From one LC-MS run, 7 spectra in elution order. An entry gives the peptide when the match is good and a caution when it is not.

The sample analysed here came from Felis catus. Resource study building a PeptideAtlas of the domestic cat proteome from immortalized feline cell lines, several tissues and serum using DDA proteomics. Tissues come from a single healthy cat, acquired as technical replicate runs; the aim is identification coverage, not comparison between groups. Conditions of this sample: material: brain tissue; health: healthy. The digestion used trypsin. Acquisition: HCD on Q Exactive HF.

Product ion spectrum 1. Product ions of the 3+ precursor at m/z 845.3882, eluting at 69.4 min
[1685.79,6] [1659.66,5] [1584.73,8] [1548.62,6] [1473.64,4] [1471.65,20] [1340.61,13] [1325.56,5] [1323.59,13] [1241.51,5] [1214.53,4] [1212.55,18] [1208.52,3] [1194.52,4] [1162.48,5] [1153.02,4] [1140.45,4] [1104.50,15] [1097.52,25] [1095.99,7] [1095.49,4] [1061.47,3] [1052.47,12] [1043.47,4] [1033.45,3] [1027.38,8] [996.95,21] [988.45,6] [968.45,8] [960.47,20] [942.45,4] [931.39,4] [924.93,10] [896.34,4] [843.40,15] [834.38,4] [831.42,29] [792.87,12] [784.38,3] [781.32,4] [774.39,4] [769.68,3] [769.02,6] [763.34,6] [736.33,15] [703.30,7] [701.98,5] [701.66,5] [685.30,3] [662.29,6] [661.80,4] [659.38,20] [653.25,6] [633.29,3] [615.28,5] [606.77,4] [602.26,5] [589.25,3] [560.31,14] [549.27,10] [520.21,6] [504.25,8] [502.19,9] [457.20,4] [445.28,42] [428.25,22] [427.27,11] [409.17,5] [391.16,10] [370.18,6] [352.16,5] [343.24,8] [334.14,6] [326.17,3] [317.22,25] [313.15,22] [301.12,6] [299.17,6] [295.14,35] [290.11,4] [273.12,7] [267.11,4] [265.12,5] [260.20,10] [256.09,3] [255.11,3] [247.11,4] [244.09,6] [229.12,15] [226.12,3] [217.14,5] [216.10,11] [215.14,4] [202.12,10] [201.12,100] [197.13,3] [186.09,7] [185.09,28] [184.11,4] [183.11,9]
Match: DLPSQGSYTLMQDHEGDVDQGLK isolated at M+1, probability 85% / none of these, probability 15%
Modifications: none | Formula: C106H165N29O41S | Organism: Felis catus
Ion assignments:
mz,ion
260.20,y2+
317.22,y3+
445.28,y4+
560.31,y5+
659.38,y6+
774.39,y7+
831.42,y8+
960.47,y9+
1097.52,y10+
549.27,y10++
1212.55,y11+
606.77,y11++
1340.61,y12+
1471.65,y13+
736.33,y13++
1584.73,y14+
792.87,y14++
1685.79,y15+
843.40,y15++
924.93,y16++
968.45,y17++
996.95,y18++
1104.50,y20++
1153.02,y21++
769.02,y21+++
229.12,b2+
326.17,b3+
427.27,y4-H2O+
428.25,y4-NH3+
942.45,y9-H2O+
1323.59,y12-NH3+
661.80,y12-H2O++
662.29,y12-NH3++
834.38,y15-H2O++
988.45,y18-NH3++
1052.47,y19-NH3++
1095.49,y20-H2O++
1095.99,y20-NH3++
201.12,a2+
185.09,internal PS
186.09,internal QG
197.13,internal TL-H2O
215.14,internal TL
216.10,internal SQ
244.09,internal QD
247.11,internal YT-H2O
255.11,internal SQG-H2O
265.12,internal YT
267.11,internal HE
273.12,internal SQG
295.14,internal PSQ-H2O
299.17,internal QGL
301.12,internal DQG
313.15,internal PSQ
409.17,internal GSYT
457.20,internal PSQGS

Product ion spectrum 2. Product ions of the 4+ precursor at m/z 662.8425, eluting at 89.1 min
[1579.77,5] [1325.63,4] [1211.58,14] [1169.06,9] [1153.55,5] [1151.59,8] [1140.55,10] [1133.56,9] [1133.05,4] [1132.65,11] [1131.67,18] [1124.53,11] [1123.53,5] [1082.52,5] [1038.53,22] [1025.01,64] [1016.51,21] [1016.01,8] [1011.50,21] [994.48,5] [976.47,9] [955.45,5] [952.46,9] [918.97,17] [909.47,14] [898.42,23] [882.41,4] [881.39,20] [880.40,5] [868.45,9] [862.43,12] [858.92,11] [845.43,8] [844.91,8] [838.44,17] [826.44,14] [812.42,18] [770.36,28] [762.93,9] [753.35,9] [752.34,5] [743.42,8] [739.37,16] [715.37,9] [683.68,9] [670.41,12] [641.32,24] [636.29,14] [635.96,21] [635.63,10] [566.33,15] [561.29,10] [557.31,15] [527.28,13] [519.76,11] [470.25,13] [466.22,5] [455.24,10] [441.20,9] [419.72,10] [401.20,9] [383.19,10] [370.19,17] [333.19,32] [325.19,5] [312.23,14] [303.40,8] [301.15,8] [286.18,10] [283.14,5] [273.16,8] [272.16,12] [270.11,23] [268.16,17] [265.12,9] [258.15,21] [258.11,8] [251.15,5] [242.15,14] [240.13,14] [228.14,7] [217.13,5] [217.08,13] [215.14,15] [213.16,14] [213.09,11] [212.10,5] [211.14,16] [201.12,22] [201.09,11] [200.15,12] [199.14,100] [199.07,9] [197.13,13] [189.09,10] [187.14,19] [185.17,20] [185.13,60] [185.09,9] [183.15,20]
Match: VVLATDPDADRLAVAELQENGHWK isolated at M+1, probability 99%
Modifications: none | Formula: C116H183N33O38 | Organism: Felis catus
Ion assignments:
mz,ion
333.19,y2+
470.25,y3+
527.28,y4+
641.32,y5+
770.36,y6+
898.42,y7+
1011.50,y8+
1140.55,y9+
1211.58,y10+
918.97,y16++
1025.01,y18++
683.68,y18+++
1082.52,y19++
1133.05,y20++
199.14,b2+
312.23,b3+
880.40,y7-H2O+
881.39,y7-NH3+
441.20,y7-NH3++
994.48,y8-NH3+
739.37,y13-NH3++
1016.01,y18-H2O++
1016.51,y18-NH3++
1124.53,y20-NH3++
242.15,internal AVA
286.18,internal LAT
401.20,internal LATD
1133.56,y20++ 13C

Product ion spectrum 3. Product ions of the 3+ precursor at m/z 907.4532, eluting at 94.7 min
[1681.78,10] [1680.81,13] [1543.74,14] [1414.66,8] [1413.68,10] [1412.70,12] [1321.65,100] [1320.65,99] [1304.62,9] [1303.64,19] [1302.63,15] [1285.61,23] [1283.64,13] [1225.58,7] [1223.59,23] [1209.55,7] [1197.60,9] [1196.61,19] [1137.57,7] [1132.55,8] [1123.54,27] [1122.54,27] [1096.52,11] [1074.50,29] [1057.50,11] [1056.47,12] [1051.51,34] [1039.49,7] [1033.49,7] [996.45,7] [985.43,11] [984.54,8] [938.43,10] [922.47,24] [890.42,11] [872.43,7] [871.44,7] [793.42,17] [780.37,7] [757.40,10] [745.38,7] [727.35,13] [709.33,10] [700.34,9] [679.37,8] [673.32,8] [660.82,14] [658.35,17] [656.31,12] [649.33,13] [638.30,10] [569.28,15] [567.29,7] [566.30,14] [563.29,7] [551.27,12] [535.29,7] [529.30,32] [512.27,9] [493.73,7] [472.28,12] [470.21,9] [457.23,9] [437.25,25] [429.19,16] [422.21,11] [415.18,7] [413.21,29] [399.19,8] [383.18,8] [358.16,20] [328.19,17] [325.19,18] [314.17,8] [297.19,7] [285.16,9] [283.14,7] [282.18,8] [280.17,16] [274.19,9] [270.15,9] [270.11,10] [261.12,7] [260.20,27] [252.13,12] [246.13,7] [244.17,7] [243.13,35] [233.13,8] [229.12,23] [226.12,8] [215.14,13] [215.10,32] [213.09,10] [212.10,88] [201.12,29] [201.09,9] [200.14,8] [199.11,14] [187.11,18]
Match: VDLEAPSLDVHMESPDINVEGPDIK isolated at M+1, probability 99%
Modifications: none | Formula: C117H187N29O43S | Organism: Felis catus
Ion assignments:
mz,ion
260.20,y2+
472.28,y4+
529.30,y5+
658.35,y6+
757.40,y7+
871.44,y8+
984.54,y9+
1196.61,y11+
1283.64,y12+
1412.70,y13+
1543.74,y14+
1680.81,y15+
890.42,y16++
1096.52,y20++
215.10,b2+
328.19,b3+
457.23,b4+
512.27,y5-NH3+
1039.49,y19-NH3++
1123.54,y21-NH3++
922.47,b9-H2O+
187.11,a2+
270.11,internal GPD
314.17,internal LEA
358.16,internal DLE
413.21,internal PSLD
649.33,internal PSLDVH

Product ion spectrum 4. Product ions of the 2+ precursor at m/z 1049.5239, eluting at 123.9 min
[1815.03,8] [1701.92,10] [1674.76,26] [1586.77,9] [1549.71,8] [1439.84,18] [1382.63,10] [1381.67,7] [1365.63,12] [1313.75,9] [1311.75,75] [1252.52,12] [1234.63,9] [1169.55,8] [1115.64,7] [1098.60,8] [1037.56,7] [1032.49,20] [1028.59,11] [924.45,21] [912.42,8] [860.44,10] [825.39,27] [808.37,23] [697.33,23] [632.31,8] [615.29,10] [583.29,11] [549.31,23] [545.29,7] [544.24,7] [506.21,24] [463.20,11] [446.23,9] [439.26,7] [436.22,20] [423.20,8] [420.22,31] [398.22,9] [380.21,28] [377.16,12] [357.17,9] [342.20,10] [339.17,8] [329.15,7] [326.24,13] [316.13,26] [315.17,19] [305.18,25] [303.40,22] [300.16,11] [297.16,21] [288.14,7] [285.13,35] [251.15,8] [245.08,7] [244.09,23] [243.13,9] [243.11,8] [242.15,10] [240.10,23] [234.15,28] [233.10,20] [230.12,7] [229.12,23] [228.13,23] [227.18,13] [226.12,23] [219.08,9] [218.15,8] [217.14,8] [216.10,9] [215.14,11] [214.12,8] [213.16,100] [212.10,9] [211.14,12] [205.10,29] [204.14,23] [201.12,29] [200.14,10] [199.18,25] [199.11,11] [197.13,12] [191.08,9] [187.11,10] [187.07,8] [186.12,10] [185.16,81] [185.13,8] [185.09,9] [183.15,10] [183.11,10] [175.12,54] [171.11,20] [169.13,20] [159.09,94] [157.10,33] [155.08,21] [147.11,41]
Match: KADCTITMADSDLLALMTGK, probability 90%
Modifications: none | Formula: C87H152N22O31S3 | Organism: Felis catus
Ion assignments:
mz,ion
147.11,y1+
204.14,y2+
305.18,y3+
436.22,y4+
549.31,y5+
1234.63,y12+
200.14,b2+
315.17,b3+
632.31,b6+
1252.52,b12+
1365.63,b13+
1549.71,b15+
186.12,y2-H2O+
187.11,y2-NH3+
183.11,b2-NH3+
297.16,b3-H2O+
615.29,b6-NH3+

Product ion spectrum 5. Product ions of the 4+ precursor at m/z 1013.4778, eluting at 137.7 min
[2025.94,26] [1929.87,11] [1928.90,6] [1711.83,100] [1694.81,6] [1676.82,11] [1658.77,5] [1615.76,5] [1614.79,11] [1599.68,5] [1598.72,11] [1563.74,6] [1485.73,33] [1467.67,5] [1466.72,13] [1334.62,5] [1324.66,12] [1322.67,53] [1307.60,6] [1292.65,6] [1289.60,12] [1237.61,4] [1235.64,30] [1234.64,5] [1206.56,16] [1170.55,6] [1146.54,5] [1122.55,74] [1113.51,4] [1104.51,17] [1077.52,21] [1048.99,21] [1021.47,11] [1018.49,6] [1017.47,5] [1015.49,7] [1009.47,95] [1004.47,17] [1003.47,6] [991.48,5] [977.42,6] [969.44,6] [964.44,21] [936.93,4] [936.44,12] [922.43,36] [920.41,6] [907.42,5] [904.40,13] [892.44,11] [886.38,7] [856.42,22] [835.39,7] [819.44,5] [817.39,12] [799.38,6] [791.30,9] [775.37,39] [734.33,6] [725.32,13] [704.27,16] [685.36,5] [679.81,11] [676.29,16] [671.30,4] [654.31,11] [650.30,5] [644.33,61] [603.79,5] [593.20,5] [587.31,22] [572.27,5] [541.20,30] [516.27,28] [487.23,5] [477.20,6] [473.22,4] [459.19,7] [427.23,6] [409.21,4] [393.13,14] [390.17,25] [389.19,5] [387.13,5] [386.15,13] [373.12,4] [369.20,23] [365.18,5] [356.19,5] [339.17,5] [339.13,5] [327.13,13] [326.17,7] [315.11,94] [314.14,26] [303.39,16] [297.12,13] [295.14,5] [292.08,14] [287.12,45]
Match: GQTGFSKEELETC[Carbamidomethyl]MINQAPGC[Carbamidomethyl]PEYSILSFMGAFHGR isolated at M+1, probability 50% / GQTGFSKEELETC[Carbamidomethyl]MINQ[Deamidated]APGC[Carbamidomethyl]PEYSILSFMGAFHGR, probability 30% / GQTGFSKEELETC[Carbamidomethyl]MIN[Deamidated]QAPGC[Carbamidomethyl]PEYSILSFMGAFHGR, probability 20%
The extra dalton could be deamidation or an isotope peak.
Organism: Felis catus
Ion assignments (first sequence):
mz,ion
369.20,y3+
516.27,y4+
587.31,y5+
644.33,y6+
775.37,y7+
922.43,y8+
1009.47,y9+
1122.55,y10+
1235.64,y11+
1322.67,y12+
1485.73,y13+
1614.79,y14+
1711.83,y15+
856.42,y15++
936.44,y16++
1928.90,y17+
2025.94,y18+
1048.99,y19++
835.39,b8+
964.44,b9+
1077.52,b10+
1206.56,b11+
603.79,b11++
1307.60,b12+
654.31,b12++
1467.67,b13+
734.33,b13++
799.38,y14-NH3++
1694.81,y15-NH3+
1004.47,y18-H2O++
1104.51,y20-NH3++
327.13,b4-NH3+
473.22,b5-H2O+
817.39,b8-H2O+
1289.60,b12-H2O+
725.32,b13-H2O++
904.40,b16-H2O++
1929.87,b35-NH3++
292.08,internal C[Carbamidomethyl]M
314.14,internal NQA
315.11,internal PGC[Carbamidomethyl]
356.19,internal INQ
386.15,internal APGC[Carbamidomethyl]
387.13,internal C[Carbamidomethyl]PE
390.17,internal PEY
393.13,internal TC[Carbamidomethyl]M
477.20,internal PEYS
487.23,internal MINQ
704.27,internal PGC[Carbamidomethyl]PEY

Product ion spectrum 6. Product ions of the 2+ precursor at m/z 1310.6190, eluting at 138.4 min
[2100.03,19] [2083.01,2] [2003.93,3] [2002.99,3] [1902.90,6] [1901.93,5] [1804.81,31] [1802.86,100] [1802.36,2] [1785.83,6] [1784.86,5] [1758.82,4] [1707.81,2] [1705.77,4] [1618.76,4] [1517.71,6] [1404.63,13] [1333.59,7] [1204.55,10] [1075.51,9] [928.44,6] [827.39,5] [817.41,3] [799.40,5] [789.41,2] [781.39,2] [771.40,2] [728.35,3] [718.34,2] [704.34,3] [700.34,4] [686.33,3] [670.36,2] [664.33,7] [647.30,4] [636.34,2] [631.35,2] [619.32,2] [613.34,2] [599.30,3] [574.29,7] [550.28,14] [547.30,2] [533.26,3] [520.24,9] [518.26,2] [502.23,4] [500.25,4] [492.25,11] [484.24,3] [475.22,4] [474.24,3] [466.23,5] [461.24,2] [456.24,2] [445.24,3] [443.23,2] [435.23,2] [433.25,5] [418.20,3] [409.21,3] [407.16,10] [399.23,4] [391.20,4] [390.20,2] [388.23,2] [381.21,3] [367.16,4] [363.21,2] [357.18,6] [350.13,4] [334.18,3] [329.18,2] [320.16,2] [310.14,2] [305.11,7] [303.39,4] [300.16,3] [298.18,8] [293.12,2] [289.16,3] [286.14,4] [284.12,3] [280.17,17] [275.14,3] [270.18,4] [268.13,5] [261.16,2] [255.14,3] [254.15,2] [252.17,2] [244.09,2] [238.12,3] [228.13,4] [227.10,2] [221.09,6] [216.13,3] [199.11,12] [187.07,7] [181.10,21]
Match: YGIGEPTVPSTIAEEFTYNPFMR isolated at M+1, probability 99%
Modifications: none | Formula: C120H175N27O37S | Organism: Felis catus
Ion assignments:
mz,ion
550.28,y4+
664.33,y5+
827.39,y6+
928.44,y7+
1075.51,y8+
1204.55,y9+
1333.59,y10+
1404.63,y11+
1517.71,y12+
1618.76,y13+
1705.77,y14+
1802.86,y15+
1901.93,y16+
2002.99,y17+
2100.03,y18+
221.09,b2+
334.18,b3+
391.20,b4+
520.24,b5+
718.34,b7+
817.41,b8+
533.26,y4-NH3+
647.30,y5-NH3+
1784.86,y15-H2O+
1785.83,y15-NH3+
2083.01,y18-NH3+
502.23,b5-H2O+
700.34,b7-H2O+
799.40,b8-H2O+
363.21,a4+
492.25,a5+
789.41,a8+
181.10,internal PT-H2O
187.07,internal GE
199.11,internal PT
227.10,internal EP
228.13,internal GIG
268.13,internal PST-H2O
280.17,internal PTV-H2O
284.12,internal GEP
286.14,internal PST
298.18,internal PTV
300.16,internal IGE
357.18,internal GIGE
399.23,internal PSTI
599.30,internal PSTIAE

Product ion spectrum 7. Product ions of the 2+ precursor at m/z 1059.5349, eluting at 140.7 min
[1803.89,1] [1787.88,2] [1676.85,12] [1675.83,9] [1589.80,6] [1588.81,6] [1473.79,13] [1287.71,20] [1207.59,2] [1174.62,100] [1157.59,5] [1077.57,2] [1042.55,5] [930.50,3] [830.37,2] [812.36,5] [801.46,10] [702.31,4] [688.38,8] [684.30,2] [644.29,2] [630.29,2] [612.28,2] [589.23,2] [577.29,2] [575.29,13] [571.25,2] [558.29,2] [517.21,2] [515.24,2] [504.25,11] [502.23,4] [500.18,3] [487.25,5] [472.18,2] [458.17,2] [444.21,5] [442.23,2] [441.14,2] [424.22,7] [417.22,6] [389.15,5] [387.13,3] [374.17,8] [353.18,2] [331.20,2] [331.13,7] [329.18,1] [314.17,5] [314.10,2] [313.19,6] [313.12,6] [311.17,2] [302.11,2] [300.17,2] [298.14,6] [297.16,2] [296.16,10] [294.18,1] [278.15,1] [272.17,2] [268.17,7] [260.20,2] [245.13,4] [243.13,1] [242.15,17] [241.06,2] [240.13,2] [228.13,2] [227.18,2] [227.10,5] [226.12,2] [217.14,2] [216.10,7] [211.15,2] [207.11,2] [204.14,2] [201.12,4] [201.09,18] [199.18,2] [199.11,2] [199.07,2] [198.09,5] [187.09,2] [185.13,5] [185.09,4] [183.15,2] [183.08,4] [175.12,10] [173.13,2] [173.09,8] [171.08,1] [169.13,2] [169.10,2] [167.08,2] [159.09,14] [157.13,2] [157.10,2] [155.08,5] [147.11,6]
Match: EALQSDWLPFELLASGGQR isolated at M+1, probability 99%
Modifications: none | Formula: C95H145N25O30 | Organism: Felis catus
Ion assignments:
mz,ion
175.12,y1+
417.22,y4+
504.25,y5+
575.29,y6+
688.38,y7+
801.46,y8+
930.50,y9+
1077.57,y10+
1174.62,y11+
1287.71,y12+
1473.79,y13+
1588.81,y14+
1675.83,y15+
1803.89,y16+
201.09,b2+
314.17,b3+
442.23,b4+
644.29,b6+
830.37,b7+
1157.59,y11-NH3+
183.08,b2-H2O+
296.16,b3-H2O+
424.22,b4-H2O+
812.36,b7-H2O+
173.09,a2+
157.13,internal AL-CO
183.15,internal LP-CO
185.13,internal AL
198.09,internal QS-H2O
199.18,internal LL-CO
211.15,internal LP
216.10,internal QS
217.14,internal PF-CO
227.18,internal LL
242.15,internal LQ
243.13,internal EL
245.13,internal PF
272.17,internal WL-CO
300.17,internal WL
302.11,internal DW
311.17,internal LQS-H2O
313.12,internal QSD-H2O
313.19,internal ALQ
329.18,internal LQS
331.13,internal QSD
374.17,internal PFE
389.15,internal SDW
444.21,internal LQSD
487.25,internal LPFE
502.23,internal SDWL
517.21,internal QSDW
159.09,immonium W
1589.80,y14+ 13C